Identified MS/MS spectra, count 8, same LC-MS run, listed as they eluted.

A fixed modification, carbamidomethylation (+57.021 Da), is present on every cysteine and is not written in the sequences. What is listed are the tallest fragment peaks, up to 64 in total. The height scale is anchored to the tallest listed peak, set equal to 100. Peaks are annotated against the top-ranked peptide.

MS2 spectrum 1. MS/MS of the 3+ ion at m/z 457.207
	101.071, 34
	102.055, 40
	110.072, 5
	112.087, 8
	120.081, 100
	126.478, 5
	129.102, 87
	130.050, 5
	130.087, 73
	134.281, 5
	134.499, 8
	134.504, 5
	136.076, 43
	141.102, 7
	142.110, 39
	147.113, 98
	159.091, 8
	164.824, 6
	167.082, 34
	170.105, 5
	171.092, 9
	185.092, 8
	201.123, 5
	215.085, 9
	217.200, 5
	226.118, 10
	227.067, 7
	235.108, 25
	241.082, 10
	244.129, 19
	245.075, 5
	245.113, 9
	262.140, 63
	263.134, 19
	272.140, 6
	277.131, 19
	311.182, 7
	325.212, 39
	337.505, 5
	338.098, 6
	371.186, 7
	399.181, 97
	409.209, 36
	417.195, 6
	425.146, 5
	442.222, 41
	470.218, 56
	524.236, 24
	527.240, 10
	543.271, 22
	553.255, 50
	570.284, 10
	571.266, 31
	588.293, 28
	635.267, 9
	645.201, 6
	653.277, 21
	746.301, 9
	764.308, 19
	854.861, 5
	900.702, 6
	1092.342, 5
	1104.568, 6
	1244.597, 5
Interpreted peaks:
m/z 147.113: y_1
m/z 262.140: y_2
m/z 409.209: y_3
m/z 524.236: y_4
m/z 653.277: y_5
m/z 417.195: b_3
m/z 129.102: y_1-H2O
m/z 130.087: y_1-NH3
m/z 244.129: y_2-H2O
m/z 245.113: y_2-NH3
m/z 635.267: y_5-H2O
m/z 764.308: y_6-NH3
m/z 399.181: b_3-H2O
m/z 470.218: b_4-H2O
m/z 571.266: b_5-H2O
m/z 102.055: a_1
m/z 227.067: int(ED-H2O)
m/z 245.075: int(ED)
m/z 101.071: immonium Q
m/z 112.087: immonium R-NH3
m/z 120.081: immonium F
Rank 1: EMRATQEDFDK
Certainty: high, 99%
Formula: C56H88N16O22S
Cleavages seen: 6 of 10
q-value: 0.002

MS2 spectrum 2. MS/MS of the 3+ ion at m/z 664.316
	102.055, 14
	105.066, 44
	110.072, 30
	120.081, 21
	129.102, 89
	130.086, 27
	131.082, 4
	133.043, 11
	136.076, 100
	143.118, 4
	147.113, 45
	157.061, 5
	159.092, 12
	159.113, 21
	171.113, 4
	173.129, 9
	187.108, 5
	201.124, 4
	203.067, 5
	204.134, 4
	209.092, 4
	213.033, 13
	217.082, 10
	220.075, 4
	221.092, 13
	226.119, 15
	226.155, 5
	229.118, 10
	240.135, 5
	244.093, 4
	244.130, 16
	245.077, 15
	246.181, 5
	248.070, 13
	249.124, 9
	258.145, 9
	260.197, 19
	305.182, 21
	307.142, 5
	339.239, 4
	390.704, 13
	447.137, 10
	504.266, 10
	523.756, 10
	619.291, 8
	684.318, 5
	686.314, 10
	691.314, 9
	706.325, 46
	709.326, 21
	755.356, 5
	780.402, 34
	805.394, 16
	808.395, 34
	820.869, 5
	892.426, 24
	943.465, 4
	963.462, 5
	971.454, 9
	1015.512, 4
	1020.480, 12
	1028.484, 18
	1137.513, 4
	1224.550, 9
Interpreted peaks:
m/z 147.113: y_1
m/z 260.197: y_2
m/z 504.266: y_4
m/z 619.291: y_5
m/z 706.325: y_6
m/z 805.394: y_7
m/z 892.426: y_8
m/z 963.462: y_9
m/z 1020.480: y_10
m/z 709.326: b_6
m/z 808.395: b_7
m/z 971.454: b_8
m/z 1028.484: b_9
m/z 129.102: y_1-H2O
m/z 130.086: y_1-NH3
m/z 691.314: b_6-H2O
m/z 780.402: a_7
m/z 943.465: a_8
m/z 159.113: int(SV-CO)
m/z 187.108: int(SV)
m/z 201.124: int(DL-CO)
m/z 203.067: int(SD)
m/z 217.082: int(DE-CO)
m/z 221.092: int(YG)
m/z 229.118: int(DL)
m/z 240.135: int(ASV-H2O)
m/z 245.077: int(DE)
m/z 258.145: int(ASV)
m/z 447.137: int(SDED)
m/z 102.055: immonium E
m/z 136.076: immonium Y
Rank 1: SQRYSSVYGASVSDEDLK
Certainty: high, 99%
Formula: C84H131N23O33
Cleavages seen: 11 of 17
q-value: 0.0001

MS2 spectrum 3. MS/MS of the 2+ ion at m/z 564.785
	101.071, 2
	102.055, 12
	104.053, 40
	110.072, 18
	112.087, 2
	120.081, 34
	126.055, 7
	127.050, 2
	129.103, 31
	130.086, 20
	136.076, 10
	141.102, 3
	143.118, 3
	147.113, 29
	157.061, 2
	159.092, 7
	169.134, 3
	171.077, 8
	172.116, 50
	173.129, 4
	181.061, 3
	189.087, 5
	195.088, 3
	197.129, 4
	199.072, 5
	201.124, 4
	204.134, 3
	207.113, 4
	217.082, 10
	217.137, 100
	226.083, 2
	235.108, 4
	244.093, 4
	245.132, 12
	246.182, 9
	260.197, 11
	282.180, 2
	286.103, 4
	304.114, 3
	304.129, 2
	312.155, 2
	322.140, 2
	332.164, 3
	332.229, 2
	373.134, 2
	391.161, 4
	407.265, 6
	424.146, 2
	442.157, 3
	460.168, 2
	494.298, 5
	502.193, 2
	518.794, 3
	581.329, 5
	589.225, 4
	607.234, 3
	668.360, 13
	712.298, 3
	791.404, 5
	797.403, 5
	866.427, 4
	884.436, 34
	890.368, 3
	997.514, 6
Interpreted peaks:
m/z 147.113: y_1
m/z 260.197: y_2
m/z 407.265: y_3
m/z 494.298: y_4
m/z 581.329: y_5
m/z 668.360: y_6
m/z 797.403: y_7
m/z 884.436: y_8
m/z 997.514: y_9
m/z 245.132: b_2
m/z 332.164: b_3
m/z 129.103: y_1-H2O
m/z 130.086: y_1-NH3
m/z 866.427: y_8-H2O
m/z 217.137: a_2
m/z 173.129: int(LS-CO)
m/z 189.087: int(SE-CO)
m/z 199.072: int(SE-H2O)
m/z 201.124: int(LS)
m/z 207.113: int(SF-CO)
m/z 217.082: int(SE)
m/z 235.108: int(SF)
m/z 286.103: int(SES-H2O)
m/z 304.114: int(SES)
m/z 304.129: int(SSF-H2O)
m/z 322.140: int(SSF)
m/z 102.055: immonium E
m/z 104.053: immonium M
m/z 120.081: immonium F
Rank 1: MLSESSSFLK
Certainty: high, 99%
Formula: C49H81N11O17S
Cleavages seen: 9 of 9
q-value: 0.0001

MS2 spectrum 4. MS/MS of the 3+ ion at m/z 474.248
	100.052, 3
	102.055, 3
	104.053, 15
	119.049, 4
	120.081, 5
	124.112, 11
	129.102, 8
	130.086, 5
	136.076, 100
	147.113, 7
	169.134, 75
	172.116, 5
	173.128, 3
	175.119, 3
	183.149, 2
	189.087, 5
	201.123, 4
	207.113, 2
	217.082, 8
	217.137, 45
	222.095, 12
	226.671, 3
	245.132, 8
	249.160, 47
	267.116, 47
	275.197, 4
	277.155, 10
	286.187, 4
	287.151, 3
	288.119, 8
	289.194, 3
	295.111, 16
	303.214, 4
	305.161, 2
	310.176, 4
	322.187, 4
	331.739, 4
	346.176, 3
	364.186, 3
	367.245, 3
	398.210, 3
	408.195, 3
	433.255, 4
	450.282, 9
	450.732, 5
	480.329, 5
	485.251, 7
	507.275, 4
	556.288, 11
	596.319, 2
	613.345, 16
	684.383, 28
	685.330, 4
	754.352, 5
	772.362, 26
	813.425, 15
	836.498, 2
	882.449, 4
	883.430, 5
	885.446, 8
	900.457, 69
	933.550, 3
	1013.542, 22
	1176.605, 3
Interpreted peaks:
m/z 147.113: y_1
m/z 303.214: y_2
m/z 450.282: y_3
m/z 613.345: y_4
m/z 684.383: y_5
m/z 813.425: y_6
m/z 900.457: y_7
m/z 450.732: y_7 2+
m/z 1013.542: y_8
m/z 507.275: y_8 2+
m/z 1176.605: y_9
m/z 245.132: b_2
m/z 408.195: b_3
m/z 129.102: y_1-H2O
m/z 130.086: y_1-NH3
m/z 286.187: y_2-NH3
m/z 433.255: y_3-NH3
m/z 596.319: y_4-NH3
m/z 398.210: y_6-H2O 2+
m/z 882.449: y_7-H2O
m/z 883.430: y_7-NH3
m/z 217.137: a_2
m/z 173.128: int(LS-CO)
m/z 189.087: int(SE-CO)
m/z 201.123: int(LS)
m/z 217.082: int(SE)
m/z 249.160: int(YL-CO)
m/z 267.116: int(MY-CO)
m/z 277.155: int(YL)
m/z 288.119: int(SEA)
m/z 295.111: int(MY)
m/z 346.176: int(YLS-H2O)
m/z 364.186: int(YLS)
m/z 102.055: immonium E
m/z 104.053: immonium M
m/z 120.081: immonium F
m/z 136.076: immonium Y
Rank 1: IMYLSEAYFRK
Certainty: high, 99%
Formula: C67H101N15O17S
Cleavages seen: 9 of 10
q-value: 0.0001

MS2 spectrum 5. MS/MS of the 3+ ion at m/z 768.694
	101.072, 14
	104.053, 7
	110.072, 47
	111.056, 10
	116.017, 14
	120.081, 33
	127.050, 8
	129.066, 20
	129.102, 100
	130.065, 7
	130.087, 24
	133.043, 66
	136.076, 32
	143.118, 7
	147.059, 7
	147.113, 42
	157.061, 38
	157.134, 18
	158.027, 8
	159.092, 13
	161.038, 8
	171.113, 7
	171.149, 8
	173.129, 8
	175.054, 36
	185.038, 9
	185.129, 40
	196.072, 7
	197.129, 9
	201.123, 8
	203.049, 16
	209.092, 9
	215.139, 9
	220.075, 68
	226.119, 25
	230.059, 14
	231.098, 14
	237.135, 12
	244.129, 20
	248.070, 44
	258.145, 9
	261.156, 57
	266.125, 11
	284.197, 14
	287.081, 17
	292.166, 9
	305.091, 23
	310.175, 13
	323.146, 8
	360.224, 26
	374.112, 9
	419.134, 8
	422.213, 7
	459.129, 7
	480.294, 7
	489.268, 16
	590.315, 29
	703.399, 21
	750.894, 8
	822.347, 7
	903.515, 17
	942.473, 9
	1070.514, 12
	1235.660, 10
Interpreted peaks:
m/z 147.113: y_1
m/z 261.156: y_2
m/z 360.224: y_3
m/z 489.268: y_4
m/z 590.315: y_5
m/z 703.399: y_6
m/z 903.515: y_8
m/z 1235.660: y_11
m/z 750.894: y_13 2+
m/z 248.070: b_2
m/z 305.091: b_3
m/z 419.134: b_4
m/z 129.102: y_1-H2O
m/z 130.087: y_1-NH3
m/z 244.129: y_2-NH3
m/z 230.059: b_2-H2O
m/z 287.081: b_3-H2O
m/z 459.129: b_5-NH3
m/z 133.043: a_1
m/z 220.075: a_2
m/z 173.129: int(SL-CO)
m/z 197.129: int(LT-H2O)
m/z 201.123: int(SL)
m/z 215.139: int(LT)
m/z 231.098: int(TE)
m/z 237.135: int(VH)
m/z 266.125: int(HQ)
m/z 323.146: int(HQG)
m/z 422.213: int(VHQG)
m/z 101.072: immonium Q
m/z 110.072: immonium H
m/z 120.081: immonium F
Rank 1: CSGNGGGDVHQGFQSLLTEVNK
Certainty: high, 99%
Formula: C95H150N30O35S
Cleavages seen: 12 of 21
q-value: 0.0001

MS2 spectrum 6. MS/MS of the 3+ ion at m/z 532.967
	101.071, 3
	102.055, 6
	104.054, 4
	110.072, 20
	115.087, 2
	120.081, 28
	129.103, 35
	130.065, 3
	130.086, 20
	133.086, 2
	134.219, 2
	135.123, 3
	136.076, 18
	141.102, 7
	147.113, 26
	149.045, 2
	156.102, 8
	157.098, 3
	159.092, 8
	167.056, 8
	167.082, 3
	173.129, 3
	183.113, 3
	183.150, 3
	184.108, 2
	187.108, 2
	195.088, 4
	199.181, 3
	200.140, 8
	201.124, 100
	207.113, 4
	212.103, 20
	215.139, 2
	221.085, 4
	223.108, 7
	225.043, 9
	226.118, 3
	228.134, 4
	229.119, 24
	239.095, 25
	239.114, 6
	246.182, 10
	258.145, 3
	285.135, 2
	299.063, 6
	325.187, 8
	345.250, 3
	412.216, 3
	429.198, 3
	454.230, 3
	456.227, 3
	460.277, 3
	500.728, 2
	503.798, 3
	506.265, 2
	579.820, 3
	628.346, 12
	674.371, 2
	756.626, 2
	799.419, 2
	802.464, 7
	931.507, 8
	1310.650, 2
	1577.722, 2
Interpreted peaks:
m/z 147.113: y_1
m/z 246.182: y_2
m/z 345.250: y_3
m/z 173.129: y_3 2+
m/z 460.277: y_4
m/z 674.371: y_6
m/z 802.464: y_7
m/z 931.507: y_8
m/z 579.820: y_10 2+
m/z 628.346: y_11 2+
m/z 229.119: b_2
m/z 129.103: y_1-H2O
m/z 130.086: y_1-NH3
m/z 201.124: a_2
m/z 184.108: int(PN-CO)
m/z 200.140: int(NI-CO)
m/z 212.103: int(PN)
m/z 228.134: int(NI)
m/z 258.145: int(EK)
m/z 325.187: int(IPN)
m/z 429.198: int(VDDV)
m/z 454.230: int(PNIE)
m/z 102.055: immonium E
Rank 1: DIIPNIEKVDDVVK
Certainty: high, 99%
Formula: C71H121N17O24
Cleavages seen: 10 of 13
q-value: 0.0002

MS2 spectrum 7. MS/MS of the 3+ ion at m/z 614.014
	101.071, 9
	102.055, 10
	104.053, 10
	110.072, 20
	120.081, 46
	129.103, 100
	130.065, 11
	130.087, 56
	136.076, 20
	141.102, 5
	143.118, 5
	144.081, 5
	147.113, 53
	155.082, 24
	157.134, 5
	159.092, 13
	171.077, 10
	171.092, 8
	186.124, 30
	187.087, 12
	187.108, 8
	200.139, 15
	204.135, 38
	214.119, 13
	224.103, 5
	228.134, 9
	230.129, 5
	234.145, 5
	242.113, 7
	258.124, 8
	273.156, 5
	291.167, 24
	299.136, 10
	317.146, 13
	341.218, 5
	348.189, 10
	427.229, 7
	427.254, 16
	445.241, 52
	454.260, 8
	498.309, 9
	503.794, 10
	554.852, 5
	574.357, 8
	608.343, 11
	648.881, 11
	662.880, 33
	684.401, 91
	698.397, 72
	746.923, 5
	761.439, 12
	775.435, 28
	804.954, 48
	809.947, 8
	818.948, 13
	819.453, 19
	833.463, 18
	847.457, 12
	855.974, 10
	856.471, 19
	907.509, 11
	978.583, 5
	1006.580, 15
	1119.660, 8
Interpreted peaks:
m/z 147.113: y_1
m/z 204.135: y_2
m/z 291.167: y_3
m/z 348.189: y_4
m/z 445.241: y_5
m/z 171.077: b_2
m/z 427.254: b_8 2+
m/z 662.880: b_13 2+
m/z 698.397: b_14 2+
m/z 746.923: b_15 2+
m/z 775.435: b_16 2+
m/z 818.948: b_17 2+
m/z 847.457: b_18 2+
m/z 129.103: y_1-H2O
m/z 130.087: y_1-NH3
m/z 186.124: y_2-H2O
m/z 187.108: y_2-NH3
m/z 273.156: y_3-H2O
m/z 427.229: y_5-H2O
m/z 214.119: y_5-H2O 2+
m/z 907.509: b_9-NH3
m/z 454.260: b_9-NH3 2+
m/z 1006.580: b_10-NH3
m/z 503.794: b_10-NH3 2+
m/z 1119.660: b_11-NH3
m/z 809.947: b_17-H2O 2+
m/z 608.343: p-NH3 3+
m/z 155.082: int(PG)
m/z 224.103: int(PGS-H2O)
m/z 242.113: int(PGS)
m/z 299.136: int(PGSG)
m/z 104.053: immonium M
m/z 819.453: b_17 2+ isotope
Rank 1: [Acetyl]-GASGRLLRAVIMGAPGSGK
Certainty: fairly high, 90%
Formula: C78H138N26O23S
Cleavages seen: 8 of 18
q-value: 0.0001

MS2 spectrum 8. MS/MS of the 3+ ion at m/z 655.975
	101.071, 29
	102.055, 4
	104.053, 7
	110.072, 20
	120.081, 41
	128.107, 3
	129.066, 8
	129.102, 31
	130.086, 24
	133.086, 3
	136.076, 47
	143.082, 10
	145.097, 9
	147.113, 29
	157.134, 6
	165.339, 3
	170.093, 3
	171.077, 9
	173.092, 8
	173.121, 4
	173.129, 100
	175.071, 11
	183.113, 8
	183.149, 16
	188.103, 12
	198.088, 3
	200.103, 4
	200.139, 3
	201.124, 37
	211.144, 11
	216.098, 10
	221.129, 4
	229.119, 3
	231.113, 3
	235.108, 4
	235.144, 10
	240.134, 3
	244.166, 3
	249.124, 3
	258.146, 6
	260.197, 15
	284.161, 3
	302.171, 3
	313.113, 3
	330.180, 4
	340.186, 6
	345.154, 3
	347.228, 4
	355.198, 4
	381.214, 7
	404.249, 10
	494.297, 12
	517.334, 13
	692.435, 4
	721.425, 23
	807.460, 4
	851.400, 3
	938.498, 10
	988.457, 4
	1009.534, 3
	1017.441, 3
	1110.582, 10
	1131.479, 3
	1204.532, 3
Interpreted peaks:
m/z 147.113: y_1
m/z 381.214: y_3
m/z 851.400: y_7
m/z 988.457: y_8
m/z 1204.532: y_10
m/z 216.098: b_2
m/z 129.102: y_1-H2O
m/z 130.086: y_1-NH3
m/z 200.139: y_2-H2O
m/z 201.124: y_2-NH3
m/z 198.088: b_2-H2O
m/z 345.154: b_3-H2O
m/z 188.103: a_2
m/z 101.071: immonium Q
m/z 102.055: immonium E
m/z 110.072: immonium H
m/z 120.081: immonium F
m/z 136.076: immonium Y
Rank 1: NTFTVAQSEHFDAHYAK
Certainty: fairly high, 90%
Formula: C88H124N24O28
Cleavages seen: 6 of 16
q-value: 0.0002

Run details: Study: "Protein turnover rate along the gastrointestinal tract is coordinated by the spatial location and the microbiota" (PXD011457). The analysed material came from Mus musculus. The study measures protein turnover and expression of intestinal epithelial cell proteins in mice by in vivo stable isotope labelling over time. Five intestinal segments are compared, and germ-free mice are compared with conventionally raised mice. Sample conditions: fraction: SAX fraction pH 3. The digest was prepared with trypsin. Fragmentation mode: HCD.